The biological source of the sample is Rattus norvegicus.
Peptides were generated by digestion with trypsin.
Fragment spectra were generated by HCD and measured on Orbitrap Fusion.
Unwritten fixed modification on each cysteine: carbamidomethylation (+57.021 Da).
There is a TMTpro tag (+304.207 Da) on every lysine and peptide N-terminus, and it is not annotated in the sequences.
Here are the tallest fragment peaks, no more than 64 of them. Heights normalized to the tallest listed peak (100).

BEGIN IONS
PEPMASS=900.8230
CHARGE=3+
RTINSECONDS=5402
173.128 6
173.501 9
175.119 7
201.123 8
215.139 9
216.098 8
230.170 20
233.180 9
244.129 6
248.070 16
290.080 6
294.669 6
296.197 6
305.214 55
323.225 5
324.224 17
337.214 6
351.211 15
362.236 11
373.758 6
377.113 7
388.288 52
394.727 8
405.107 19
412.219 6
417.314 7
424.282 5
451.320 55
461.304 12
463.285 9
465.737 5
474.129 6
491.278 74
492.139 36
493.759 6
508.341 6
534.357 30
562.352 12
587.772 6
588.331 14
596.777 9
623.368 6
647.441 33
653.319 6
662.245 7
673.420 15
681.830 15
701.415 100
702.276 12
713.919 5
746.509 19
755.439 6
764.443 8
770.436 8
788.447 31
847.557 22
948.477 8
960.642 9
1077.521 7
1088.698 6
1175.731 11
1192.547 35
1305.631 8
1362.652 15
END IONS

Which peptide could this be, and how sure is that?
GEPISCEDLGVSGALTVLM(+15.99)K, 0.99

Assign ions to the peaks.
y1 = 451.320, b1 = 362.236, b2 = 491.278, b3 = 588.331, b4 = 701.415, b5 = 788.447, b6 = 948.477, b7 = 1077.521, b8 = 1192.547, b9 = 1305.631, b10 = 1362.652, y2-CH4SO = 534.357, y3-CH4SO = 647.441, y4-CH4SO = 746.509, y5-CH4SO = 847.557, y6-CH4SO = 960.642, y8-CH4SO = 1088.698, y9-CH4SO = 1175.731, b5-H2O = 770.436, a2 = 463.285, a4 = 673.420, int. SGA = 216.098, int. GVS = 244.129, int. SCE = 377.113, int. CED = 405.107, int. SCED = 492.139, int. PISCED = 702.276, cleaved tag = 305.214

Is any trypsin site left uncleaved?
Count: 0.

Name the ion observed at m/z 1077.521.
m/z 1077.521: b7, the first 7 residues (GEPISCE), charge 1+.

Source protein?
C-1-tetrahydrofolate synthase, cytoplasmic (Mthfd1, P27653), residues 597 to 616 (not unique: other genes encoding it, 1).

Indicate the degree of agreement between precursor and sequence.
Using the theoretical m/z of 900.8196, one obtains an error of +3.7 ppm.